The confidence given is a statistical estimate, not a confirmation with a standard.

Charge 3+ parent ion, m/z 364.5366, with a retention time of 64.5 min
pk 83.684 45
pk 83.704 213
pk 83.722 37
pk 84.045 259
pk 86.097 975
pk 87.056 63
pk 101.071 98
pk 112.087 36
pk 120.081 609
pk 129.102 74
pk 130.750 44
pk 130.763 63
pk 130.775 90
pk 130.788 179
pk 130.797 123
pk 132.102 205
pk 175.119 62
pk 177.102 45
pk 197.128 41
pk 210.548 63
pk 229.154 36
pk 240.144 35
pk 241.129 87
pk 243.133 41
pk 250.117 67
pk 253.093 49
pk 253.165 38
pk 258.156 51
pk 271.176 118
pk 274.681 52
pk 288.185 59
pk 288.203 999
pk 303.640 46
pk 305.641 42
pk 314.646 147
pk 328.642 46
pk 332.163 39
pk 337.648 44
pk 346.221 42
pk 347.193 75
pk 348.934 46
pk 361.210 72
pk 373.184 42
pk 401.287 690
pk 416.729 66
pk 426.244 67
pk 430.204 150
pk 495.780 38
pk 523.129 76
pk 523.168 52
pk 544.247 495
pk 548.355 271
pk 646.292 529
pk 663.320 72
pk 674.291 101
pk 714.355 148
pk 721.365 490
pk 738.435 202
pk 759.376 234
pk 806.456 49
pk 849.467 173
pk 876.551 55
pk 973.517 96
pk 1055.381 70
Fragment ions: y1 +L at 132.102 | y2 +R at 288.203 | y3 +L at 401.287 | y4 +F at 548.355 | y4²⁺ at 274.681 | y8²⁺ at 495.780 | b2 +TR at 258.156 | b3 +D at 373.184 | b4 +G at 430.204 | b5 +N at 544.247 | y2-NH3 at 271.176 | y8-NH3 at 973.517 | b2-H2O at 240.144 | b2-NH3 at 241.129 | b6-NH3 at 674.291 | b6-NH3²⁺ at 337.648 | imm L/I at 86.097 | imm N at 87.056 | imm R-NH3 at 112.087 | imm F at 120.081
Best match: TRDGNFLRL
How sure: 0.99
Intensity explained: 53%
Protein: Ubiquitin carboxyl-terminal hydrolase 19 (USP19, O94966)
Location: 326-334
Organism: Homo sapiens
Order not shown by the fragments: none

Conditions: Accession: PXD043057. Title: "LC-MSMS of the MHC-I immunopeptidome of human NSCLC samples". Organism: Homo sapiens. The sample: material: lung tumor tissue; clinical group: non-small cell lung carcinoma; extract: MHC class I immunoprecipitation (W6/32), eluted peptides. The workflow contained no protease digestion step. Mass spectrometer: orbitrap.